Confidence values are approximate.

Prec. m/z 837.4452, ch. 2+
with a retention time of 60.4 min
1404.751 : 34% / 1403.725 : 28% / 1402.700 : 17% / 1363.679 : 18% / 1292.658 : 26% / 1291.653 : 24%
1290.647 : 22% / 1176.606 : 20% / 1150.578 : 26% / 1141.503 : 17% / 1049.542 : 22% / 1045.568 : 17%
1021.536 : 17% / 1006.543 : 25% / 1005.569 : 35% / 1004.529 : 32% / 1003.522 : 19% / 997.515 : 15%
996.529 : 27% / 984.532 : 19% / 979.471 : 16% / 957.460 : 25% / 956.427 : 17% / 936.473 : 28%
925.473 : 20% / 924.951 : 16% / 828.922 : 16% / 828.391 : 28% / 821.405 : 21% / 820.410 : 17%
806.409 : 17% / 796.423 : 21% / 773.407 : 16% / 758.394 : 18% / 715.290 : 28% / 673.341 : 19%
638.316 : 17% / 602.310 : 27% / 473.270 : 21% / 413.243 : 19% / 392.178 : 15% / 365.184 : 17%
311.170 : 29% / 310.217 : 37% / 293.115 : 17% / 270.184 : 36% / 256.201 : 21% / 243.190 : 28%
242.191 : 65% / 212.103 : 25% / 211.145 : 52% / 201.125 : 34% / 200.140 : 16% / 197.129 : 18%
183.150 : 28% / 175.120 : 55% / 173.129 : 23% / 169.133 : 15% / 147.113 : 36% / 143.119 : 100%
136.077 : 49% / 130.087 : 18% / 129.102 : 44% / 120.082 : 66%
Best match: [+57.0215]-GPVAGWINALEAYQK, probability 0.70
Observed mass: 1672.876 Da
Fragment matches:
1404.751 : 34% = none / 1403.725 : 28% = none / 1402.700 : 17% = none / 1363.679 : 18% = y12 / 1292.658 : 26% = y11 / 1291.653 : 24% = none
1290.647 : 22% = none / 1176.606 : 20% = none / 1150.578 : 26% = none / 1141.503 : 17% = none / 1049.542 : 22% = y9 / 1045.568 : 17% = none
1021.536 : 17% = none / 1006.543 : 25% = none / 1005.569 : 35% = none / 1004.529 : 32% = none / 1003.522 : 19% = none / 997.515 : 15% = none
996.529 : 27% = none / 984.532 : 19% = none / 979.471 : 16% = none / 957.460 : 25% = none / 956.427 : 17% = none / 936.473 : 28% = y8
925.473 : 20% = none / 924.951 : 16% = none / 828.922 : 16% = prec-NH3++ / 828.391 : 28% = none / 821.405 : 21% = none / 820.410 : 17% = none
806.409 : 17% = none / 796.423 : 21% = none / 773.407 : 16% = none / 758.394 : 18% = none / 715.290 : 28% = none / 673.341 : 19% = y12-H2O++
638.316 : 17% = y5 / 602.310 : 27% = none / 473.270 : 21% = none / 413.243 : 19% = none / 392.178 : 15% = none / 365.184 : 17% = none
311.170 : 29% = b3 / 310.217 : 37% = none / 293.115 : 17% = none / 270.184 : 36% = none / 256.201 : 21% = none / 243.190 : 28% = none
242.191 : 65% = none / 212.103 : 25% = b2 / 211.145 : 52% = none / 201.125 : 34% = none / 200.140 : 16% = none / 197.129 : 18% = none
183.150 : 28% = none / 175.120 : 55% = none / 173.129 : 23% = none / 169.133 : 15% = none / 147.113 : 36% = y1 / 143.119 : 100% = none
136.077 : 49% = immonium Y / 130.087 : 18% = y1-NH3 / 129.102 : 44% = y1-H2O / 120.082 : 66% = none

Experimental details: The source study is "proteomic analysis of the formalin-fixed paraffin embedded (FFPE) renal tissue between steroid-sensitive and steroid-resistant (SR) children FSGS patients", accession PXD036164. Derived from Homo sapiens. Recorded for this sample: material: kidney biopsy, formalin-fixed paraffin-embedded; clinical group: focal segmental glomerulosclerosis (children). Enzymatic digestion was performed using trypsin. Tandem mass spectra were obtained on Q Exactive HF by means of HCD fragmentation.